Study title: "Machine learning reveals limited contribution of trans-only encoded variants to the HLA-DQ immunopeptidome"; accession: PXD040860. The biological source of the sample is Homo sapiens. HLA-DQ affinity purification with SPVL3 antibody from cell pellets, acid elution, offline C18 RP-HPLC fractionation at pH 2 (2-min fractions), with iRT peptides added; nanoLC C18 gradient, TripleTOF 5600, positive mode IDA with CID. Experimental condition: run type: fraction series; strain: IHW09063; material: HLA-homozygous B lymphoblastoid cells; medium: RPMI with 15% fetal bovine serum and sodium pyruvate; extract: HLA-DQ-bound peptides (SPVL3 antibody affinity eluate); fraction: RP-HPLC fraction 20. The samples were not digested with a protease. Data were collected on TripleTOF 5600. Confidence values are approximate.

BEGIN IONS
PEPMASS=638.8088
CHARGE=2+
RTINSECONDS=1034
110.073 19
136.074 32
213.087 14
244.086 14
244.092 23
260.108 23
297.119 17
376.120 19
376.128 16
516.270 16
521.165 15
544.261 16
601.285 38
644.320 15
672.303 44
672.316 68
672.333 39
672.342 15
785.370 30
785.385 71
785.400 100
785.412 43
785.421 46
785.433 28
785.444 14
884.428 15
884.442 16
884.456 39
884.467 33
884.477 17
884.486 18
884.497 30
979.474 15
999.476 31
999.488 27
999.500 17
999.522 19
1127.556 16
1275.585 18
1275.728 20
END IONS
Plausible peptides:
- AATHYGAIVDQM, probability 99%
Chemical formula: C55H85N15O18S
Theoretical neutral mass: 1275.5918 Da
Intensity explained: 37%
Backbone bonds with an ion: 7 of 11
Protein: Lysosomal alpha-mannosidase (MAN2B1, O00754)
Protein positions: 161-172
Observed mass: 1275.603 Da
Fragment annotation:
- 110.073: immonium H
- 136.074: immonium Y
- 260.108: y2-H2O
- 376.120: y3-NH3
- 544.261: b5
- 601.285: b6
- 644.320: a7
- 672.316: b7
- 785.400: b8
- 884.467: b9
- 999.488: b10
- 1127.556: b11